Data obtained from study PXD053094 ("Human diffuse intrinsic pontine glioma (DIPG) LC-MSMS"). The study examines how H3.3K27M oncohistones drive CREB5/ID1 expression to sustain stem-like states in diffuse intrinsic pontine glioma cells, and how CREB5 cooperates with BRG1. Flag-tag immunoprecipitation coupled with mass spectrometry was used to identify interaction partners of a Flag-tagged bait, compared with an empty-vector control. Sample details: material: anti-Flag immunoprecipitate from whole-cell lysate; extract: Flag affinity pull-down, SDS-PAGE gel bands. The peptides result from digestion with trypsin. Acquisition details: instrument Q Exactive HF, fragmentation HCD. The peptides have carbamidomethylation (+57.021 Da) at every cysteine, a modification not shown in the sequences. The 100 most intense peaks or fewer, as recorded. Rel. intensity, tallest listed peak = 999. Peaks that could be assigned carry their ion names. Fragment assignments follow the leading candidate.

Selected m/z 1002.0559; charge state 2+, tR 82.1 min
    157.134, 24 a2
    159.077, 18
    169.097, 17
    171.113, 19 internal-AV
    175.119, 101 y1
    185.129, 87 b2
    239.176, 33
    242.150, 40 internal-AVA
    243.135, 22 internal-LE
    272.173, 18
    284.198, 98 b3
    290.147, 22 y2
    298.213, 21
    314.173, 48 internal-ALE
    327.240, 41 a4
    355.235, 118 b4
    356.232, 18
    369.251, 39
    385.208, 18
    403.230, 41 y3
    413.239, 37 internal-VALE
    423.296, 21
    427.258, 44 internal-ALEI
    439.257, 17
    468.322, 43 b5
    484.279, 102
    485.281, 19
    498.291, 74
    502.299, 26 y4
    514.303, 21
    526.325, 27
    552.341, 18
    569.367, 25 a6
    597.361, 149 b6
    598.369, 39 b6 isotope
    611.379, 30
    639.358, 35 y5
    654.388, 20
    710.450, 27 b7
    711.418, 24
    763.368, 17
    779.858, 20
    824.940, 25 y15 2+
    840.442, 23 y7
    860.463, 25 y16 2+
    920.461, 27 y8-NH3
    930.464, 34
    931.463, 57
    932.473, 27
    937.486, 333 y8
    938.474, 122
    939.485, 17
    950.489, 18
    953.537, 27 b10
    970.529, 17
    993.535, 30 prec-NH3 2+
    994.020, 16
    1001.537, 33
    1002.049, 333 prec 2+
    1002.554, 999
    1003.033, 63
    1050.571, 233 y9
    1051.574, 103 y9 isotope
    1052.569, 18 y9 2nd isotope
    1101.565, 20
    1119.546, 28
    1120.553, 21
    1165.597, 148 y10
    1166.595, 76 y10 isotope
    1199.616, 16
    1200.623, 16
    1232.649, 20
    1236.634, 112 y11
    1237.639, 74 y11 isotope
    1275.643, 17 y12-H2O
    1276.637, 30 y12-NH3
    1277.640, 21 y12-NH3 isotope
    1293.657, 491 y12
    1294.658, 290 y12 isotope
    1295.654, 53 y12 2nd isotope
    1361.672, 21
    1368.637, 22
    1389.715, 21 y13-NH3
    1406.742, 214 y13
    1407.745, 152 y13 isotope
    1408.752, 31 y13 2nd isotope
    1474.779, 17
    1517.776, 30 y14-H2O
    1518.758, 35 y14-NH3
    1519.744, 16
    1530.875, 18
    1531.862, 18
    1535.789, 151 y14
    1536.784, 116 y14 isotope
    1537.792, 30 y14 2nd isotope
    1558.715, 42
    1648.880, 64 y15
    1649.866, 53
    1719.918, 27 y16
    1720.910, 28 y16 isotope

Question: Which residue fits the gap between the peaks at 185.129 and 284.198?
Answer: Difference 99.069, in line with valine (V) (residue mass 99.068).

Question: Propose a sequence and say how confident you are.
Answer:
1. IAVALEIGADLPSNHVIDR (0.99)

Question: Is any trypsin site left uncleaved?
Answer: None.

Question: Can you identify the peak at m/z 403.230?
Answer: m/z 403.230, ion y3, the last 3 residues (IDR), charge 1+.